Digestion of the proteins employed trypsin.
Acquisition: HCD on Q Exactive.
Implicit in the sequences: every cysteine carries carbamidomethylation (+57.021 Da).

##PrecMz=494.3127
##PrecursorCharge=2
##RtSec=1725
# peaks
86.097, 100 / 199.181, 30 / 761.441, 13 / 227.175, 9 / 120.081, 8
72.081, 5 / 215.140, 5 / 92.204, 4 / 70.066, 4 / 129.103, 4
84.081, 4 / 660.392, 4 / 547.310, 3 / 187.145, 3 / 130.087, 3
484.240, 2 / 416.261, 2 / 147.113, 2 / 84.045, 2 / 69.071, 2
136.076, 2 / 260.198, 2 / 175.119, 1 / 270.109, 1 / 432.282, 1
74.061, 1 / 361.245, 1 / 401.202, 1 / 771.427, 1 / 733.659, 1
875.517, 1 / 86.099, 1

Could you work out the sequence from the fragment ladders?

Precursor record: m/z 494.3127 | charge 2+ | neutral mass 986.611 Da.

y ladder, read from the C-terminal end, beginning with water plus a proton (19.018):
y1 147.113: +128.095 = K
y2 260.198: +113.085 = L/I
y3 361.245: +101.047 = T
y4 432.282: +71.037 = A
y5 547.310: +115.028 = D
y6 660.392: +113.082 = L/I
y7 761.441: +101.049 = T
Remaining mass between the last y ion and MH+: 226.18 = a mass that would fit L/I + L/I

Result: [226.18 Da]TLDATLK, incomplete where a mass is shown. L is written for L/I.

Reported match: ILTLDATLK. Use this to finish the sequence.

226.18: IL, 226.168 by calculation
The peptide's calculated mass is 986.601 Da.

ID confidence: 99%
Peaks accounted for:
86.097,imm L/I
199.181,a2+
761.441,y7+
227.175,b2+
215.140,LT internal
129.103,y1-H2O+
84.081,imm K-NH3
660.392,y6+
547.310,y5+
187.145,LT-CO internal
130.087,y1-NH3+
147.113,y1+
260.198,y2+
432.282,y4+
74.061,imm T
361.245,y3+
401.202,TLDA internal